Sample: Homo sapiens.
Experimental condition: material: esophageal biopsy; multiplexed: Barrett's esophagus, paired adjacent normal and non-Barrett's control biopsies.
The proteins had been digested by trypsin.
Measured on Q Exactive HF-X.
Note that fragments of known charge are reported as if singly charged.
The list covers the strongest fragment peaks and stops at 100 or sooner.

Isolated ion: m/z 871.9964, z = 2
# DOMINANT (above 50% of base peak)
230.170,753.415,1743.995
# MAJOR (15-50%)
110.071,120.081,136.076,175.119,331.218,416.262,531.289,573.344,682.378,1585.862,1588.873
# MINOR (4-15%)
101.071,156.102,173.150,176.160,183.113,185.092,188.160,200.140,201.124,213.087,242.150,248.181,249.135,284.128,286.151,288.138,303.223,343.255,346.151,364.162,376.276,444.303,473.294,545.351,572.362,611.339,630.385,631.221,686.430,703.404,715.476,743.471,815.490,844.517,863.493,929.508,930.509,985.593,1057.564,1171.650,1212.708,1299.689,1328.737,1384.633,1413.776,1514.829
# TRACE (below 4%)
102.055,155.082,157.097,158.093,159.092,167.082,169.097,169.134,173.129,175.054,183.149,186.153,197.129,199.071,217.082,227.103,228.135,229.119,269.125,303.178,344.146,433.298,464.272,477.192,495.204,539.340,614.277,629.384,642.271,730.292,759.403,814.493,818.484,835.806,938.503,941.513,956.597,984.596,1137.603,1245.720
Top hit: [TMT6plex]-TLELQGLIN[Deamidated]DLQR
P(correct): 99%
Modifications: a TMT 6/10/11-plex tag on the N-terminus and deamidation on N9
Elemental formula: C73[13C]4H132N19[15N]O25
Error: +0.3 ppm
Cleavages seen: 10 of 12
Source protein: Desmoplakin (DSP, P15924)
Location: 1763-1775
Protein's organism: Homo sapiens
Measured neutral mass: 1741.978 Da
Ions assigned:
101.071  imm(Q)
102.055  imm(E)
158.093  y(1)-NH3
175.119  y(1)
230.170  whole tag
286.151  y(2)-NH3
303.178  y(2)
303.223  a(1)
331.218  b(1)
344.146  int. IN[Deamidated]D
416.262  y(3)
444.303  b(2)
531.289  y(4)
545.351  a(3)
573.344  b(3)
686.430  b(4)
759.403  y(6)
814.493  b(5)
929.508  y(8)
930.509  y(8) isotope
956.597  a(7)
984.596  b(7)
1057.564  y(9)
1212.708  b(9)
1299.689  y(11)